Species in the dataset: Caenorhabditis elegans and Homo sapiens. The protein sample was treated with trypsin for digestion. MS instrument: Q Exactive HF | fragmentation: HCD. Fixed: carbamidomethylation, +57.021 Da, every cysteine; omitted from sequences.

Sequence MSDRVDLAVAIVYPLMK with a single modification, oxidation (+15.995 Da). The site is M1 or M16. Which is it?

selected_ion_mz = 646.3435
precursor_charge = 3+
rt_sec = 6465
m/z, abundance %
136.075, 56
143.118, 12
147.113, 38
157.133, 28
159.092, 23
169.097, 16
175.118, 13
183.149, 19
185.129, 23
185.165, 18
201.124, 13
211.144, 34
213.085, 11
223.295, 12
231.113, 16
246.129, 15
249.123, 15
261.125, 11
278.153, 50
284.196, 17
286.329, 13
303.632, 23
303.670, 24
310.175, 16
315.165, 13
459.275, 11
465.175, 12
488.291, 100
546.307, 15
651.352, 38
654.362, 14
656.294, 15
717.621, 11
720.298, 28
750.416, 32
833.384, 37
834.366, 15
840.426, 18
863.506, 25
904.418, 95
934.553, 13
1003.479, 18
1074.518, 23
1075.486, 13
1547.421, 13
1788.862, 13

M1 carries the modification: M(ox)SDRVDLAVAIVYPLMK. Ion evidence (y2 at 278.153, y4 at 488.291 and b8 at 904.418) fits M1, not M16.

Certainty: very strong, 99%
Ion assignments:
imm(Y)	136.08
y1	147.11
internal-LA-28	157.13
internal-PL-28	183.15
internal-LA	185.13
internal-PL	211.14
y2-17	261.13
y2	278.15
internal-LAV	284.20
y4	488.29
y5	651.35
b6	720.30
y6	750.42
b7	833.38
b8-64	840.43
y7	863.51
b8	904.42
b9	1003.48
b10	1074.52